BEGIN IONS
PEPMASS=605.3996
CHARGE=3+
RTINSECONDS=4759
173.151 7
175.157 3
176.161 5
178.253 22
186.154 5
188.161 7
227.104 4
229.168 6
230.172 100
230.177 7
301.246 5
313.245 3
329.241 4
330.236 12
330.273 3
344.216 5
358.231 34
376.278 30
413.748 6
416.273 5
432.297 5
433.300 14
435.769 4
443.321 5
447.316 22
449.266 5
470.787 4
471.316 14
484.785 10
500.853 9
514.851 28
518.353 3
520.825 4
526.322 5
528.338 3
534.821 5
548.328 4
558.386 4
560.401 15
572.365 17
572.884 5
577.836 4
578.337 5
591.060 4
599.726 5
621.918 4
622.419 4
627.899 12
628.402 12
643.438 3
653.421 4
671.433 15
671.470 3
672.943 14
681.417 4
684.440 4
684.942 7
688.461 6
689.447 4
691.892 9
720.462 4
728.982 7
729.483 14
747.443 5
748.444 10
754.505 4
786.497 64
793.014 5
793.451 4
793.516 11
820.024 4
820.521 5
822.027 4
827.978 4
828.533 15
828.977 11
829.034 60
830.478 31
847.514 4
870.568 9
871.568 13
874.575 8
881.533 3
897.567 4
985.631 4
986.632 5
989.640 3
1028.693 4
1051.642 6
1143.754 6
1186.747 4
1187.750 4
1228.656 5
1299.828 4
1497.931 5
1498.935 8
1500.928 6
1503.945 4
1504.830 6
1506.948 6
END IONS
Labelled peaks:
230.172,cleaved tag
330.236,a1
358.231,b1
376.278,y1
443.321,a2
447.316,y2
471.316,b2
514.851,b5²⁺
558.386,internal-TVK[TMT6plex]
560.401,y3
572.365,b3
599.726,precursor-NH3³⁺
621.918,y7²⁺
622.419,y7²⁺ 13C
627.899,b7²⁺
628.402,b7²⁺ 13C
643.438,a4
653.421,b4-H2O
671.433,b4
671.470,internal-ITVK[TMT6plex]
684.440,b8²⁺
684.942,b8²⁺ 13C
689.447,y4
728.982,y9²⁺
786.497,y5
1028.693,b5
1143.754,y6
Match: [TMT6plex]-QITVK[TMT6plex]PEIAK[TMT6plex]
Est. probability: 99%
PTMs: a TMT 6/10/11-plex tag on the N-terminus, a TMT 6/10/11-plex tag on K5 and a TMT 6/10/11-plex tag on K10; Chemical formula: C75[13C]12H151N16[15N]3O21; Monoisotopic mass: 1813.1646 Da; Precursor mass error: +6.8 ppm; Bond coverage: 9 of 9; From protein: Quinolinate synthase (nadA, B8FY93); Protein positions: 337-346; Species: Desulfitobacterium hafniense; Neutral mass: 1813.177 Da; Residues whose order the peaks leave open: none

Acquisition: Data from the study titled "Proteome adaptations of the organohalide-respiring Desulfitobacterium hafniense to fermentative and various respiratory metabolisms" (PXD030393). Material from Desulfitobacterium hafniense DCB-2 was analysed. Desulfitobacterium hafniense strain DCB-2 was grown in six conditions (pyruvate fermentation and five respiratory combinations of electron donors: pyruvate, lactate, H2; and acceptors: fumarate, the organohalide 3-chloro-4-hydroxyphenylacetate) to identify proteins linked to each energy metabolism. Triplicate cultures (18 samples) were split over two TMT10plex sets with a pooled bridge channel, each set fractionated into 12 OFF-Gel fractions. The enzyme used for digestion was trypsin. Precursors were fragmented using HCD; instrument: Orbitrap Fusion Lumos.